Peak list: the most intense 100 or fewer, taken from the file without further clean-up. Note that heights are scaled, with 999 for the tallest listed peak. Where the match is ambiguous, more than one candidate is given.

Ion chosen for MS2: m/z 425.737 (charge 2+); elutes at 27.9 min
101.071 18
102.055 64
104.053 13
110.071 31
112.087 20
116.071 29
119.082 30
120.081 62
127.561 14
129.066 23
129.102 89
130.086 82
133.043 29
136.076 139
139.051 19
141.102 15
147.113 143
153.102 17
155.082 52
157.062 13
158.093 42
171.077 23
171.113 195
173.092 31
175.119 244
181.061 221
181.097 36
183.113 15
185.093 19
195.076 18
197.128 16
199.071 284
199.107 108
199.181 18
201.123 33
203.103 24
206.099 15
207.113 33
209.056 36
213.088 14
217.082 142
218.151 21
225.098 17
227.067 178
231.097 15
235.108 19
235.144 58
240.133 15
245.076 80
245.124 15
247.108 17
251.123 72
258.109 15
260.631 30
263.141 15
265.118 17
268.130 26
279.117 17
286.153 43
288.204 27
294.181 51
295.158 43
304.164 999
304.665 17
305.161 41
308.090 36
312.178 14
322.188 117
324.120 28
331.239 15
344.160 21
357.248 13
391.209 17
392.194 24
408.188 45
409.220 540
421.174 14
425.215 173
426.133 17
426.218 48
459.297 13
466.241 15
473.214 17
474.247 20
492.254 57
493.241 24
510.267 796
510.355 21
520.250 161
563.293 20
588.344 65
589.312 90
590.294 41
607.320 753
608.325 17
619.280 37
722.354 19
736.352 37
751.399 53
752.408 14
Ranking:
1. VYEQLAK (0.90)
Molecular formula: C39H63N9O12; Share of listed intensity explained: 14%; Bond coverage: 6 of 6; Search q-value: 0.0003; Taxon: Homo sapiens; Neutral mass: 849.459 Da
Peak identities: 147.113 y1, 218.151 y2, 331.239 y3, 459.297 y4, 588.344 y5, 751.399 y6, 263.141 b2, 520.250 b4, 129.102 y1-H2O, 130.086 y1-NH3, 201.123 y2-NH3, 286.153 y5-NH3(2+), 245.124 b2-H2O, 235.144 a2, 101.071 imm Q, 102.055 imm E, 136.076 imm Y, 752.408 y6 iso1

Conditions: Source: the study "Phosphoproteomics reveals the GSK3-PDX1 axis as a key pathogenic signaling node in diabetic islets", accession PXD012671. Organisms in this study: Homo sapiens and Mus musculus. Protease for the digest: trypsin. Acquisition details: instrument Q Exactive, fragmentation HCD.